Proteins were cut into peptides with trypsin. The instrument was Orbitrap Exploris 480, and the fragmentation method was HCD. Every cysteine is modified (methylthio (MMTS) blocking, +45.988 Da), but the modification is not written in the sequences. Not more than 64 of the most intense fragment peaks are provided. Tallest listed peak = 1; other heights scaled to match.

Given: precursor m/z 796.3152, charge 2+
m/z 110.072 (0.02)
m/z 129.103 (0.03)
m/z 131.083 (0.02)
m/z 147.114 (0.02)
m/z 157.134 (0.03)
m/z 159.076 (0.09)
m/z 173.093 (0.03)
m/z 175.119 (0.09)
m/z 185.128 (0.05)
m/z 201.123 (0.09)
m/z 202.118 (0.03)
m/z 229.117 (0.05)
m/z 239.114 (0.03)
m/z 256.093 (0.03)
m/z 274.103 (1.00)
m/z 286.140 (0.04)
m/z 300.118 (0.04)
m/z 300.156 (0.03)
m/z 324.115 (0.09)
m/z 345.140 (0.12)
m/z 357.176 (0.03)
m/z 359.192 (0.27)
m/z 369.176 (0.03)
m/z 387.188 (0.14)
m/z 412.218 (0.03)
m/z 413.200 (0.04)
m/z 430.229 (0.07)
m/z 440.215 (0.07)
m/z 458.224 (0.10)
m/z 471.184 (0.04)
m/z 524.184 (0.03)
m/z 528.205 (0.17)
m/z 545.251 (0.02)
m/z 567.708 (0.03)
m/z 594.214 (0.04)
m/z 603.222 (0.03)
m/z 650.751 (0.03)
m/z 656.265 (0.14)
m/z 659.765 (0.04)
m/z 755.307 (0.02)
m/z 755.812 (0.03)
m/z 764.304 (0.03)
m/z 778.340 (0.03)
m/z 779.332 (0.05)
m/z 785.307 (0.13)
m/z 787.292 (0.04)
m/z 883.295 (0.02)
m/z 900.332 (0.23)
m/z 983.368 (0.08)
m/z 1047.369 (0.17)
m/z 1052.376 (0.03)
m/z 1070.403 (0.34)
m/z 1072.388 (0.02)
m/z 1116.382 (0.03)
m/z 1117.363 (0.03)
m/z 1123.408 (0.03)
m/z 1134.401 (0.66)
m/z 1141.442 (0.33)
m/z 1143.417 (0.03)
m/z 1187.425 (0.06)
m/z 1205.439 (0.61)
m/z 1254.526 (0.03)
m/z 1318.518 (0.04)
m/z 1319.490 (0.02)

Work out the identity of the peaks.
131.08 -> a2, 157.13 -> int. IA-CO, 159.08 -> b2, 175.12 -> y1, 185.13 -> int. IA, 201.12 -> int. DI-CO, 229.12 -> int. DI, 256.09 -> b3-H2O, 274.10 -> b3, 286.14 -> int. GDI, 300.16 -> int. DIA, 324.12 -> y2, 357.18 -> int. GDIA, 359.19 -> a4, 369.18 -> b4-H2O, 387.19 -> b4, 430.23 -> a5, 440.22 -> b5-H2O, 458.22 -> b5, 471.18 -> y3, 524.18 -> y8(2+), 528.21 -> y4, 545.25 -> b6, 567.71 -> y9(2+), 594.21 -> y10-H2O(2+), 603.22 -> y10(2+), 656.27 -> y5, 659.77 -> y11(2+), 785.31 -> y6, 900.33 -> y7, 983.37 -> y8-CH4SO, 1047.37 -> y8, 1070.40 -> y9-CH4SO, 1116.38 -> y9-H2O, 1134.40 -> y9, 1141.44 -> y10-CH4SO, 1187.43 -> y10-H2O, 1205.44 -> y10, 1254.53 -> y11-CH4SO, 1318.52 -> y11

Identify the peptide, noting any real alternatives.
{"TGDIASM(+15.99)DEQGFCR": "firm, 99%"}

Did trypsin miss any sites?
None present.

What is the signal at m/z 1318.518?
m/z 1318.518 represents y11, namely the last 11 residues (IASMDEQGFCR), charge 1+.

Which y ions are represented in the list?
y1, y2, y3, y4, y5, y6, y7, y8, y9, y10 and y11.